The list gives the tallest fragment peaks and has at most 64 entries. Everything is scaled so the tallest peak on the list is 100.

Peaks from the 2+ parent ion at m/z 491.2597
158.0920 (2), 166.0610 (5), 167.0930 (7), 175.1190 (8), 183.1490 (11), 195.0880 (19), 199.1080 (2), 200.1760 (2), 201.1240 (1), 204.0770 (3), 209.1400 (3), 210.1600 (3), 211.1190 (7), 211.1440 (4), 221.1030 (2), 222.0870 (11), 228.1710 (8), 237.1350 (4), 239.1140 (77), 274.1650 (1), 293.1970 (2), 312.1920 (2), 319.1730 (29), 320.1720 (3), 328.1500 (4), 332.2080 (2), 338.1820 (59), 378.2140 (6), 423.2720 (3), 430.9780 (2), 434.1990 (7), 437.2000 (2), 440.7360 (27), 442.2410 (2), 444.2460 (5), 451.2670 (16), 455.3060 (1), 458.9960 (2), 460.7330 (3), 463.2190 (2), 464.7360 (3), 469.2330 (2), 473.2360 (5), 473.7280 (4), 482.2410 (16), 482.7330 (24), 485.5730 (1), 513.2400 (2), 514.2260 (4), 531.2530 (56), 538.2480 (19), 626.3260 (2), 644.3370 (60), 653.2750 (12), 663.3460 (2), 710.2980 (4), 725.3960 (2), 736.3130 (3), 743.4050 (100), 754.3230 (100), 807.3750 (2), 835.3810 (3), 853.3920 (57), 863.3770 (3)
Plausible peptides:
1) THVLPDGSR	99%
Theoretical neutral mass: 980.5039 Da | Matched intensity: 58% | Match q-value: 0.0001 | Protein's organism: Toxoplasma gondii | Order not fixed by the main ion series: G7-S8
Annotation: 743.4050 y7; 239.1140 b2; 644.3370 y6; 338.1820 b3; 531.2530 y5; 319.1730 y3; 440.7360 y8^2+; 451.2670 b4; 183.1490 internal-LP-CO; 175.1190 y1; 211.1190 a2; 434.1990 y4; 514.2260 y5-NH3; 211.1440 internal-LP; 237.1350 internal-HV; 320.1720 b3-H2O; 423.2720 a4; 209.1400 internal-HV-CO; 221.1030 b2-H2O; 626.3260 y6-H2O; 663.3460 b6; 513.2400 y5-H2O; 158.0920 y1-NH3; 725.3960 y7-H2O

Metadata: Material from Toxoplasma gondii ME49 was analysed. Proximity-labelling proteomics in Toxoplasma gondii to map protein neighbourhoods of the inner conoid. CF5-TurboID samples were compared with cytosolic TurboID controls, and N- and C-terminal ICAT TurboID fusions were compared with matching controls, with two to three biological replicates each. Experimental condition: extract: streptavidin enrichment of biotinylated proteins, in-gel tryptic digest. The protease used was trypsin.